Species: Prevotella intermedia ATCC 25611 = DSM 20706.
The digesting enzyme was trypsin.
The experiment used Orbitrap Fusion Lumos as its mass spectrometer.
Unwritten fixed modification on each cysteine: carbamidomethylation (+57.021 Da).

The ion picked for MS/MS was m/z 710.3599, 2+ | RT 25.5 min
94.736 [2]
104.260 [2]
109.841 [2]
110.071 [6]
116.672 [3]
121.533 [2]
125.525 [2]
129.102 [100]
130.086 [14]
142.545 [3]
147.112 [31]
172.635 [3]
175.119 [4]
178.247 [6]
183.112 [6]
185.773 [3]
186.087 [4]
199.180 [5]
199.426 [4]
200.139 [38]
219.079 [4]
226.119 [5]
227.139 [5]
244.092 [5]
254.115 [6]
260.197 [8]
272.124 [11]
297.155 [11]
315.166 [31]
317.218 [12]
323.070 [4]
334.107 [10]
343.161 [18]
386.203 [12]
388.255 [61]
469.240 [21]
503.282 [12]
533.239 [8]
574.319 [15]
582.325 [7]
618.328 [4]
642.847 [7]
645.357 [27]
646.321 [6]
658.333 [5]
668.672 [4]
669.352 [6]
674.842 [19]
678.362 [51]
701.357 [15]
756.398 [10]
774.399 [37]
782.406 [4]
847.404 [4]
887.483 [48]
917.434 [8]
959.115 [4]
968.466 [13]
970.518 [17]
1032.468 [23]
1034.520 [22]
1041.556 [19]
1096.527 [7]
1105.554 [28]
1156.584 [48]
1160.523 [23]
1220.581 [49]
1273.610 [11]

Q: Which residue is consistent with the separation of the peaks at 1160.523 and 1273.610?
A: Gap 113.087: leucine or isoleucine (L/I), residue mass 113.084.

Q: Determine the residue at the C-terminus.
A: Lysine, i.e. K.

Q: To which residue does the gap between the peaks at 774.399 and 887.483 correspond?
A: The peaks are 113.084 apart, matching leucine or isoleucine (L/I) with residue mass 113.084.

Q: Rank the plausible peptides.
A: AKDAM(ox)LEAADAGIK
Match confidence: 0.99
Next best: none found

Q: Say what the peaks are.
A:
* 129.102 = y1-H2O
* 130.086 = y1-NH3
* 147.112 = y1
* 183.112 = b2-NH3
* 200.139 = b2
* 219.079 = int AM(ox)
* 244.092 = int DAG
* 254.115 = int EAA-H2O
* 260.197 = y2
* 272.124 = int EAA
* 297.155 = b3-H2O
* 315.166 = b3
* 317.218 = y3
* 334.107 = int DAM(ox)
* 386.203 = b4
* 388.255 = y4
* 469.240 = b5-CH4SO
* 503.282 = y5
* 533.239 = b5
* 574.319 = y6
* 582.325 = b6-CH4SO
* 618.328 = a6
* 642.847 = y13-CH4SO++
* 645.357 = y7
* 646.321 = b6
* 674.842 = y13++
* 678.362 = precursor-CH4SO++
* 701.357 = precursor-H2O++
* 774.399 = y8
* 782.406 = b8-CH4SO
* 887.483 = y9
* 917.434 = b9
* 968.466 = b10-CH4SO
* 970.518 = y10-CH4SO
* 1032.468 = b10
* 1034.520 = y10
* 1041.556 = y11-CH4SO
* 1096.527 = b12-CH4SO
* 1105.554 = y11
* 1156.584 = y12-CH4SO
* 1160.523 = b12
* 1220.581 = y12
* 1273.610 = b13